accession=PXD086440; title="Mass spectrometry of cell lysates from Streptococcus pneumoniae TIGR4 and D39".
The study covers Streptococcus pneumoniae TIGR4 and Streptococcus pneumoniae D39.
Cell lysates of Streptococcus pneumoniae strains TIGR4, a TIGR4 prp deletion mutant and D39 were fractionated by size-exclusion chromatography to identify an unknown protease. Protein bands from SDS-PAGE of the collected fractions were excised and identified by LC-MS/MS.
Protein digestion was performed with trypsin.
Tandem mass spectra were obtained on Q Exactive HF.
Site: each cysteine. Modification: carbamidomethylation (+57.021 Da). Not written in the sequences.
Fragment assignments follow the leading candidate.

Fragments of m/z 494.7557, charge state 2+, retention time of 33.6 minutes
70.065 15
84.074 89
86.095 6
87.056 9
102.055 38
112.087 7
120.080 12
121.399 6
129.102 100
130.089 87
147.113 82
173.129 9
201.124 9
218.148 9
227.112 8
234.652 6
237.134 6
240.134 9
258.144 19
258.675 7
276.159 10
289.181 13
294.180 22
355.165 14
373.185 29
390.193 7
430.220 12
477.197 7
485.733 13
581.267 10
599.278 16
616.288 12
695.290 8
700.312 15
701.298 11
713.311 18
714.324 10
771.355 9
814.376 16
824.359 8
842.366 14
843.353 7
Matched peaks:
ion	m/z
y(1) +K	147.113
y(2) +A	218.148
y(3) +A	289.181
b(6)	700.312
b(7) +A	771.355
y(1)-18	129.102
y(1)-17	130.089
y(2)-17	201.124
imm L/I	86.095
imm R-17	112.087
Putative peptide: DRLEADAAK
Confidence: 90%
Error: -1.7 ppm; Share of listed intensity explained: 41%; Cleavages seen: 3 of 8; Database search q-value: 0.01; Protein match: Tryptophan synthase beta chain (trpB, Q04IY9); Taxon: Streptococcus pneumoniae; Neutral mass: 987.497 Da